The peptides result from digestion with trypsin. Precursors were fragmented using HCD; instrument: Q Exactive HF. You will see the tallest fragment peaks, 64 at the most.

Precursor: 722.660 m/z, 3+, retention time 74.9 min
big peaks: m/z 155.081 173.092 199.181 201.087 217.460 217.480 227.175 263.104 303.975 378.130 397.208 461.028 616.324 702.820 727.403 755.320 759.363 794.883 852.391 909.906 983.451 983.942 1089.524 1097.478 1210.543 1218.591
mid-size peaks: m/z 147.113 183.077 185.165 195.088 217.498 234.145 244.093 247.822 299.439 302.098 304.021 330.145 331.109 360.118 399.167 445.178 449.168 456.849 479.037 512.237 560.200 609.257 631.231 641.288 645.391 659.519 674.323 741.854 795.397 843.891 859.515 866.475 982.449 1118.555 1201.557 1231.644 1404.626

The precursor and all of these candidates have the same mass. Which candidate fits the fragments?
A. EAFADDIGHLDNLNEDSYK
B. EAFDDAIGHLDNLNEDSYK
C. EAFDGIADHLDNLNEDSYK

B

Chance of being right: 99%
Ions assigned: 147.113: y(1) | 173.092: a(2) | 183.077: b(2)-H2O | 195.088: GH internal | 201.087: b(2) | 244.093: NE internal | 263.104: FD internal | 302.098: DDA internal | 330.145: b(3)-H2O | 378.130: FDD internal | 397.208: y(3) | 445.178: b(4)-H2O | 449.168: AFDD internal | 512.237: y(4) | 560.200: b(5)-H2O | 631.231: b(6)-H2O | 641.288: y(5) | 674.323: y(11)^2+ | 702.820: y(12)^2+ | 755.320: y(6) | 759.363: y(13)^2+ | 794.883: y(14)^2+ | 843.891: y(15)-NH3^2+ | 852.391: y(15)^2+ | 909.906: y(16)^2+ | 982.449: y(8) | 983.451: y(17)^2+ | 1097.478: y(9) | 1210.543: y(10) | 1404.626: y(12)